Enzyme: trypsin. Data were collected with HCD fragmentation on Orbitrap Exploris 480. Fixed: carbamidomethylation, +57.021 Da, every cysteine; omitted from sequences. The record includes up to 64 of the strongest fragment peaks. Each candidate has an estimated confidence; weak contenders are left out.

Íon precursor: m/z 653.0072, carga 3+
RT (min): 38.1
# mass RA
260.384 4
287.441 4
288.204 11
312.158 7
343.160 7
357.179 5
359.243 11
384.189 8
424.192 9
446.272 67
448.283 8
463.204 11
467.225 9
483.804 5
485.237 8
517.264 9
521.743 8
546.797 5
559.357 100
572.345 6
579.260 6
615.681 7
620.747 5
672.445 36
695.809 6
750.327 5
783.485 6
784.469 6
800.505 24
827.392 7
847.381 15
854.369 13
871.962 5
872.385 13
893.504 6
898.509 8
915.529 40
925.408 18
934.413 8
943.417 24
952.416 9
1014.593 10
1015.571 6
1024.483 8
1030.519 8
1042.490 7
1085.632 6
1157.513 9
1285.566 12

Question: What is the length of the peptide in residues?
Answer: It has 21 residues.

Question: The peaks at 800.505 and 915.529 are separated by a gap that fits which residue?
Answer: The gap is 115.024, which matches aspartate (D), residue mass 115.027.

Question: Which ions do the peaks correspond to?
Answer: [(288.204, "y2+"), (359.243, "y3+"), (446.272, "y4+"), (559.357, "y5+"), (672.445, "y6+"), (800.505, "y7+"), (915.529, "y8+"), (1014.593, "y9+"), (1085.632, "y10+"), (384.189, "b5+"), (485.237, "b6+"), (872.385, "b11+"), (943.417, "b12+"), (1042.490, "b13+"), (1157.513, "b14+"), (1285.566, "b15+"), (783.485, "y7-NH3+"), (898.509, "y8-NH3+"), (467.225, "b6-H2O+"), (854.369, "b11-H2O+"), (925.408, "b12-H2O+"), (1024.483, "b13-H2O+"), (343.160, "int(VDQ)"), (357.179, "int(DQL)")]

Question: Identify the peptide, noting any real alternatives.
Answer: AGSPATGN[+0.9840]GGTAVDQLLSALR
Match confidence: very likely

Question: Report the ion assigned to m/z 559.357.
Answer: The identity of the m/z 559.357 peak is y5+: the last 5 residues (LSALR), charge 1+.

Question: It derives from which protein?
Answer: Uncharacterized protein (MXAN_5798, Q1D088), residues 262 to 282.

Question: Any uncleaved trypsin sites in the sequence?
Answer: The peptide contains none.

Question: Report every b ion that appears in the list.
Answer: b5, b6, b11, b12, b13, b14 and b15.